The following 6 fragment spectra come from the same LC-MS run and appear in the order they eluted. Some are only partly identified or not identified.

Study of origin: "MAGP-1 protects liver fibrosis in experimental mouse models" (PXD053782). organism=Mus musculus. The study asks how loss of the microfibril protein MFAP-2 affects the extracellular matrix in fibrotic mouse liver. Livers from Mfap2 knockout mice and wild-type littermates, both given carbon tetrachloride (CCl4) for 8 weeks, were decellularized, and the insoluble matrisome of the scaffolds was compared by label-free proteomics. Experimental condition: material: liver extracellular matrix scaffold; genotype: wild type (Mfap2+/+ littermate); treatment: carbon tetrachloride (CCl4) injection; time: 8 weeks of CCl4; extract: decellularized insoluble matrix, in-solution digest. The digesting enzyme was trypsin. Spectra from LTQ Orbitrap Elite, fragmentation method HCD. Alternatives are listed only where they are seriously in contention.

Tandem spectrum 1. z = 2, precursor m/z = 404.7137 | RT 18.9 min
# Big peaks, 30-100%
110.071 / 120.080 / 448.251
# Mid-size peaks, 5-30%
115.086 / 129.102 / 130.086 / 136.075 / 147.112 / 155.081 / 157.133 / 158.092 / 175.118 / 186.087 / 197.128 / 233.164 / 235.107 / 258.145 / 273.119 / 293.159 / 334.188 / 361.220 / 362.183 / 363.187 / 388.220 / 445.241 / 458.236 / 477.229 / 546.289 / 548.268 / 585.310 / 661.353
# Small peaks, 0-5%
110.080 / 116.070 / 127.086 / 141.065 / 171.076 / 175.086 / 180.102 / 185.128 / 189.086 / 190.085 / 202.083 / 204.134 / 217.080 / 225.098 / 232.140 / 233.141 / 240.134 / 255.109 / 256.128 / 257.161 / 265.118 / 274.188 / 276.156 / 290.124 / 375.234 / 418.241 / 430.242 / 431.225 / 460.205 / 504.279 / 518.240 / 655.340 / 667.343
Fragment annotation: {"imm. F": 120.08, "y(1)-H2O+": 129.10, "y(1)-NH3+": 130.09, "y(1)+": 147.11, "a(2)+": 233.16, "ANS-H2O internal": 255.11, "y(2)-H2O+": 258.15, "ANS internal": 273.12, "y(2)+": 276.16, "y(3)+": 363.19, "y(4)-NH3+": 460.21, "y(4)+": 477.23, "y(5)+": 548.27, "y(6)+": 661.35}
Best hit: FLANSEK (prob. 0.95)
Mods: none
Chemical formula: C36H57N9O12
Bonds covered: 6 of 6
Residues the ladder does not order: none

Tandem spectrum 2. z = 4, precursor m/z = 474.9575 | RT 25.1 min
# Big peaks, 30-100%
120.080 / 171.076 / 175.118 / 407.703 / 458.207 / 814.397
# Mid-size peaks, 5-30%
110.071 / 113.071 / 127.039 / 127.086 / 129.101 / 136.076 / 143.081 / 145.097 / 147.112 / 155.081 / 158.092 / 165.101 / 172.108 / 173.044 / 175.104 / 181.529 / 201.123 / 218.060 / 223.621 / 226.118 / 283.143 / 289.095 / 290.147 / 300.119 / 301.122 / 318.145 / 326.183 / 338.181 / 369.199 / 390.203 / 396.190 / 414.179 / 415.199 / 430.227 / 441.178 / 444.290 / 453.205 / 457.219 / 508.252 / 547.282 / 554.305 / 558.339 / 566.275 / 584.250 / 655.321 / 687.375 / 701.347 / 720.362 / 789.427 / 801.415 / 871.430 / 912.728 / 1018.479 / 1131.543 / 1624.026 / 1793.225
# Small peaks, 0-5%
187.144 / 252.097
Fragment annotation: none made
Best hit: no reliable match

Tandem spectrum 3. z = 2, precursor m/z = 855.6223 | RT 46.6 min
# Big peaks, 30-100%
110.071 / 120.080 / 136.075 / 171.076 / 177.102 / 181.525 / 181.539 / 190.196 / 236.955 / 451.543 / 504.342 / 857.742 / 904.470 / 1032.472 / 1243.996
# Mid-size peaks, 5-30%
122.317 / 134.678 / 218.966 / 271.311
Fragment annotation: none made
Best hit: unknown

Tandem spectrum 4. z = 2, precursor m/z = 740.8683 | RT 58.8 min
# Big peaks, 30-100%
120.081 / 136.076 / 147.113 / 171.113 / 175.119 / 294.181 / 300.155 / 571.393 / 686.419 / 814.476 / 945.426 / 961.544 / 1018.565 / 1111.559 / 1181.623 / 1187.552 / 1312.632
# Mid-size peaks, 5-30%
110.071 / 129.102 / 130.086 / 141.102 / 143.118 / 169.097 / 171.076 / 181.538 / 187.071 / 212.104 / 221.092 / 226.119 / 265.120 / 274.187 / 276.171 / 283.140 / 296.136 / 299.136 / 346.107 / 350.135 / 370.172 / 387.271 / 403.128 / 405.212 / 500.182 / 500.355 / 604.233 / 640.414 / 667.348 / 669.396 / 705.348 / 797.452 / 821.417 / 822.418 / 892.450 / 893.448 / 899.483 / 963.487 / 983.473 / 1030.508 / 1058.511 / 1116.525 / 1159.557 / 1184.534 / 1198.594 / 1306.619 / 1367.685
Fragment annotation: none made
Best hit: not identified

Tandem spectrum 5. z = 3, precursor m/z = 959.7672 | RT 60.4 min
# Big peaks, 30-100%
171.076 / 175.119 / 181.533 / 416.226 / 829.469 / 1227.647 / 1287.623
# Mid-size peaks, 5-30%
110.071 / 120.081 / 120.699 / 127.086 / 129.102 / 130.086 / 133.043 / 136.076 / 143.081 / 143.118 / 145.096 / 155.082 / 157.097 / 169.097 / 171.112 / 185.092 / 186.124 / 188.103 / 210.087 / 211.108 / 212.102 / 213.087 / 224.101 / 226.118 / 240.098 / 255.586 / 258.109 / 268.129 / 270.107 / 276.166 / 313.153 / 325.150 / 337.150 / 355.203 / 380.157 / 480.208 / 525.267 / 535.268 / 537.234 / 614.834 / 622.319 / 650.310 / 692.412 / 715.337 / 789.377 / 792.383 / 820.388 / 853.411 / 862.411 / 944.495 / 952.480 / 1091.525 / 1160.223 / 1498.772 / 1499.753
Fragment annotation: none made
Best hit: no confident match

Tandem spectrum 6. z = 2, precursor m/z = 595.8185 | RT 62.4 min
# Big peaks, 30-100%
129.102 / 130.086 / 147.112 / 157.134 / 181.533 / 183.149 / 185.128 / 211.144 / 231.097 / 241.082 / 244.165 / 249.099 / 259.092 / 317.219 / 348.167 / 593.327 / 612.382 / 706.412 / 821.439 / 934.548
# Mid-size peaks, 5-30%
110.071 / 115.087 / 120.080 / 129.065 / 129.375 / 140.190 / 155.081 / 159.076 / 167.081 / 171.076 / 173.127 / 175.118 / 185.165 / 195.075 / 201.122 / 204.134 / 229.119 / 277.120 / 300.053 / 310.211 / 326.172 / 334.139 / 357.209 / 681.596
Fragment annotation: none made
Best hit: no reliable match